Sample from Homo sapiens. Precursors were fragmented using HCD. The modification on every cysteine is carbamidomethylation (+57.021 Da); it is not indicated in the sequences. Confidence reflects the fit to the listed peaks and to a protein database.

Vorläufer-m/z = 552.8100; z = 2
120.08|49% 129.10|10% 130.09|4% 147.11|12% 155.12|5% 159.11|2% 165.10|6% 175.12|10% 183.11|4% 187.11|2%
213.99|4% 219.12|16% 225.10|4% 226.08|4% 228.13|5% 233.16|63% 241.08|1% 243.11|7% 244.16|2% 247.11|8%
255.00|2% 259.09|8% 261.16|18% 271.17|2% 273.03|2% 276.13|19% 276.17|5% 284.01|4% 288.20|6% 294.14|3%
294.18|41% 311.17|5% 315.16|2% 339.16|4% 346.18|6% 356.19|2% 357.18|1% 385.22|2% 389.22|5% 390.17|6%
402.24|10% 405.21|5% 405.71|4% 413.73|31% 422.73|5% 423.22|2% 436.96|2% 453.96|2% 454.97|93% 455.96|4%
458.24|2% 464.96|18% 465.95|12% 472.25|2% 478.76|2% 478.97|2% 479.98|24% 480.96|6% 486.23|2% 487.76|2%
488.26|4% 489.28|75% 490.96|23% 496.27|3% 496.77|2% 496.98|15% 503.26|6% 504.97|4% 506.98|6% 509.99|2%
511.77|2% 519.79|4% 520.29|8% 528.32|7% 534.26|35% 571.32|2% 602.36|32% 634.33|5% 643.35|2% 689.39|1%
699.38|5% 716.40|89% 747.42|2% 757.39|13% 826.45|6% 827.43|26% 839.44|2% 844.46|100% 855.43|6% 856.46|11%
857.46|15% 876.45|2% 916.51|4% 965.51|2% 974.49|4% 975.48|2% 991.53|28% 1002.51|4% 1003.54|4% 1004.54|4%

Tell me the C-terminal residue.
It is arginine (R).

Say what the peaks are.
844.46 [y7]; 716.40 [y6]; 489.28 [y4]; 233.16 [a2]; 120.08 [imm(F)]; 602.36 [y5]; 413.73 [y7-H2O++]; 991.53 [y8]; 827.43 [y7-NH3]; 276.13 [internal-FQ]; 261.16 [b2]; 175.12 [y1]; 402.24 [y3]; 243.11 [internal-QN]; 503.26 [b4]; 288.20 [y2]; 390.17 [internal-FQN]; 826.45 [y7-H2O]; 389.22 [b3]; 699.38 [y6-NH3]; 422.73 [y7++]; 228.13 [internal-NI]; 974.49 [y8-NH3]; 496.27 [y8++]; 472.25 [y4-NH3]; 487.76 [y8-NH3++]; 356.19 [internal-QNI]; 486.23 [b4-NH3]; 315.16 [internal-NIS]; 271.17 [y2-NH3]; 385.22 [y3-NH3]

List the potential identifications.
{"IFQNISNLR": "99%"}

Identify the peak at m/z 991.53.
The peak at m/z 991.53 is y8: the last 8 residues (FQNISNLR), charge 1+.

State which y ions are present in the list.
y1, y2, y3, y4, y5, y6, y7 and y8.